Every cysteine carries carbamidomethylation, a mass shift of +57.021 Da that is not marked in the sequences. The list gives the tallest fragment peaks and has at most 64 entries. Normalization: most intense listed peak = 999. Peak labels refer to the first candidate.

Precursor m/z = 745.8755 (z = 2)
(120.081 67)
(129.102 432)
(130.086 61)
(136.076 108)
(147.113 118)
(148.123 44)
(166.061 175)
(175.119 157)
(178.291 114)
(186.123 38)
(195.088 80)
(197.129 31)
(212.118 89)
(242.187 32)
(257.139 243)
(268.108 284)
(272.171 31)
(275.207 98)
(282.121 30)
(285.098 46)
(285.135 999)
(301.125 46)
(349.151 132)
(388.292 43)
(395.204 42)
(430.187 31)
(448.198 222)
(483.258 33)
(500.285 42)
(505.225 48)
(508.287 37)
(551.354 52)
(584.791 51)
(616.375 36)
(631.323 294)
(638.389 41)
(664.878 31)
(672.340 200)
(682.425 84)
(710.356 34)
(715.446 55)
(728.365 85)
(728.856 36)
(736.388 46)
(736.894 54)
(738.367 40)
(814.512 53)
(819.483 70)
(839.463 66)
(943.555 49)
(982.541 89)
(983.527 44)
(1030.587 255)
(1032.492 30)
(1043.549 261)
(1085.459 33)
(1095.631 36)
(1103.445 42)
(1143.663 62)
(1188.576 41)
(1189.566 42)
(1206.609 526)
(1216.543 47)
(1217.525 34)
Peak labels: 285.14 [b2]; 1206.61 [y10]; 129.10 [y1-H2O]; 1043.55 [y9]; 257.14 [a2]; 448.20 [b3]; 672.34 [y11++]; 349.15 [int. FNS]; 147.11 [y1]; 136.08 [immonium Y]; 275.21 [y2]; 120.08 [immonium F]; 839.46 [y7]; 130.09 [y1-NH3]; 551.35 [y4]; 505.23 [b4]; 1216.54 [b10]; 388.29 [y3]; 638.39 [y5]; 242.19 [int. LK]; 430.19 [b3-H2O]
Plausible peptides: {"FHYGFNSSYLKK": 0.99}
Calculated mass: 1489.7354 Da; Matched intensity: 56%; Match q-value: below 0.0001; Taxon: Mus musculus; Measured neutral mass: 1489.736 Da

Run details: Species sampled: Mus musculus. Proteolysis was carried out with trypsin. Data were collected with HCD fragmentation on LTQ Orbitrap Elite.